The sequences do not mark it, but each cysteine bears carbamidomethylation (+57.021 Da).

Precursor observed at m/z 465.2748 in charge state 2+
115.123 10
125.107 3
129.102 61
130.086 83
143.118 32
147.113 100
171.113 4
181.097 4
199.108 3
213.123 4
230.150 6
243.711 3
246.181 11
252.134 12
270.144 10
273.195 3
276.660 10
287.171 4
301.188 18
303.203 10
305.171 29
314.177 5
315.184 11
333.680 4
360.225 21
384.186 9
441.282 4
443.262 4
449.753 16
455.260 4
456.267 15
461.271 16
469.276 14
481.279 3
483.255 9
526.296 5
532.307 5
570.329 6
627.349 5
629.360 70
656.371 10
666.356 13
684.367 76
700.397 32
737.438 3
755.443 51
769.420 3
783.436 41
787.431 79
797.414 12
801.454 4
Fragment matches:
- y1-H2O, 129.102
- y1-NH3, 130.086
- y1, 147.113
- b2-NH3, 213.123
- b2, 230.150
- internal-TAP-H2O, 252.134
- internal-TAP, 270.144
- a3, 273.195
- b3, 301.188
- y6^2, 315.184
- a5, 441.282
- y4-H2O, 443.262
- precursor-H2O^2, 456.267
- y4, 461.271
- b5, 469.276
- internal-PADKA, 483.255
- y5, 532.307
- y6, 629.360
- y7, 700.397
- a8, 755.443
- b8, 783.436
Proposed peptide: KTAPADKAK
P(correct): 99%
Also possible: none in contention
Elemental formula: C40H72N12O13; Monoisotopic mass: 928.5342 Da; Mass error: +0.9 ppm; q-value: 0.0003

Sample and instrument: The peptides come from proteins digested with trypsin. Spectra were acquired on Q Exactive.